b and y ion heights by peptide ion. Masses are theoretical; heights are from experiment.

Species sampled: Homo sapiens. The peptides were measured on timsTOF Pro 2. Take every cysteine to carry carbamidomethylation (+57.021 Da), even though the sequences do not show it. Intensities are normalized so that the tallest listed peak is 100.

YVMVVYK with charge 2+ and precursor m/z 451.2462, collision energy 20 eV
263.139 35 b2
310.176 29 y2
394.180 18 b3
409.245 55 y3
493.248 29 b4
508.313 38 y4
592.316 26 b5
639.353 100 y5
738.422 27 y6

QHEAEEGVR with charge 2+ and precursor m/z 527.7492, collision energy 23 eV
395.167 84 b3
460.251 95 y4
589.294 100 y5
660.331 92 y6
789.374 71 y7

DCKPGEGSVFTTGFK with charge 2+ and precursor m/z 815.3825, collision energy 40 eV
404.160 100 b3
553.298 46 y5
687.277 36 b6
886.467 42 y8
943.488 39 y9
1129.552 41 y11
1226.605 53 y12
1354.700 20 y13

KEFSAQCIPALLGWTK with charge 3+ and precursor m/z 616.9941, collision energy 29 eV
492.245 61 b4
563.282 42 b5
604.345 50 y5
691.341 34 b6
708.371 60 b13^2+
788.466 39 y7
851.372 100 b7
885.519 95 y8
964.456 44 b8

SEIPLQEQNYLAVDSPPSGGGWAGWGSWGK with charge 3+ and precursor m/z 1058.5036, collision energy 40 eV
330.166 28 b3
390.214 32 y3
477.246 23 y4
534.267 49 y5
540.303 36 b5
668.361 33 b6
720.346 19 y6
743.847 70 y15^2+
777.368 100 y7
787.363 40 y16^2+
797.404 59 b7
844.876 34 y17^2+
848.405 32 y8
894.410 36 y18^2+
925.463 19 b8
929.929 33 y19^2+
986.471 39 y20^2+
1034.484 40 y9
1148.527 12 y11
1189.053 35 y23^2+
1202.569 31 b10
1205.549 26 y12
1292.581 24 y13
1315.653 13 b11
1386.690 11 b12
1389.633 10 y14
1485.758 48 b13
1486.686 18 y15
1687.817 12 b15

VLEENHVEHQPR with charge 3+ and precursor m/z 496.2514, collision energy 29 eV
383.204 13 y6^2+
400.230 67 y3
451.733 63 y7^2+
508.755 81 y8^2+
537.289 92 y4
573.276 85 y9^2+
637.797 74 y10^2+
666.332 83 y5
694.339 96 y11^2+
765.400 100 y6
902.459 48 y7
1016.502 77 y8

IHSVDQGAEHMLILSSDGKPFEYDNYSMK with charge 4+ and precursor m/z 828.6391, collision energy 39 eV
338.182 27 b3
365.185 51 y3
437.251 19 b4
537.752 70 b10^2+
603.272 59 b11^2+
642.292 39 y5
647.276 67 y10^2+
659.814 57 b12^2+
680.336 44 b6
716.356 81 b13^2+
737.358 45 b7
808.395 22 b8
920.382 40 y7
937.437 51 b9
940.922 48 y16^2+
997.464 100 y17^2+
1010.002 50 b19^2+
1049.424 30 y8
1205.537 49 b11
1293.546 59 y10

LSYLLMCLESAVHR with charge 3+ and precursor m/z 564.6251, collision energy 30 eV
364.187 76 b3
551.760 100 y9^2+
569.315 32 y5
698.358 69 y6
811.442 65 y7
971.473 47 y8
1102.513 54 y9
1215.597 35 y10

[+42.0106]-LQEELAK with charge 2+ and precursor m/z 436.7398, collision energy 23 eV
218.150 6 y2
284.160 18 b2
413.203 25 b3
460.277 25 y4
542.246 4 b4
589.319 100 y5
655.330 12 b5
726.367 3 b6

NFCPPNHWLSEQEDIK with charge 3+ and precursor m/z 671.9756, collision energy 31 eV
422.149 82 b3
632.325 52 y5
748.362 63 y12^2+
761.368 16 y6
796.889 98 y13^2+
848.400 28 y7
876.904 100 y14^2+
961.484 33 y8

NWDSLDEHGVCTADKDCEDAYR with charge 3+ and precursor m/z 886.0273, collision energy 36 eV
416.156 100 b3
586.238 86 y9^2+
616.273 61 b5
731.299 40 b6
801.830 80 y13^2+
928.346 83 y7
963.391 94 y16^2+
1020.905 78 y17^2+
1056.442 21 y8
1120.963 65 y19^2+
1171.468 100 y9
1178.476 74 y20^2+
1343.553 8 y11

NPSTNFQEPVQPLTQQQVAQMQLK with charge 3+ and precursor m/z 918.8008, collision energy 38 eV
388.255 38 y3
400.183 46 b4
601.322 45 y10^2+
647.354 29 y5
661.294 13 b6
708.387 22 y12^2+
718.392 36 y6
756.914 66 y13^2+
789.353 25 b7
817.460 92 y7
820.943 100 y14^2+
870.477 43 y15^2+
918.395 32 b8
1015.448 54 b9
1073.577 35 y9
1114.516 16 b10
1201.636 17 y10
1242.575 31 b11
1452.712 52 b13
1512.820 27 y13